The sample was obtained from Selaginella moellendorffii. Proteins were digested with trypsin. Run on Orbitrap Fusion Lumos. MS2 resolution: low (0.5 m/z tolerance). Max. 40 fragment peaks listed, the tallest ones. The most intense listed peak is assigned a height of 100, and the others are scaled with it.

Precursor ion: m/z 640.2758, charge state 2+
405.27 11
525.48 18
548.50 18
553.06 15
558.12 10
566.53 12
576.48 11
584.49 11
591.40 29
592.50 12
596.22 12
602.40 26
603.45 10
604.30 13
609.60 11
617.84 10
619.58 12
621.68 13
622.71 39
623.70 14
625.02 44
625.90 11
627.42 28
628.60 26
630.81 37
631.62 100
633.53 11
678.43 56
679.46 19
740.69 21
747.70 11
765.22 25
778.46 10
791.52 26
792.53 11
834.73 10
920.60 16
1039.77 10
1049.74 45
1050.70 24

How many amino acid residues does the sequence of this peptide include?
Peptide length = 10 residues.

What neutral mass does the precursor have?
Subtract 1.00728 from the m/z and multiply the result by 2: 1278.537 Da.

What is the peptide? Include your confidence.
1. TEEELSWDDR, high

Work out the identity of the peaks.
- 405.27: y3
- 525.48: y8++
- 591.40: y4
- 592.50: y4 isotope
- 602.40: b5
- 603.45: b5 isotope
- 631.62: precursor-H2O++
- 678.43: y5
- 679.46: y5 isotope
- 791.52: y6
- 792.53: y6 isotope
- 920.60: y7
- 1049.74: y8
- 1050.70: y8 isotope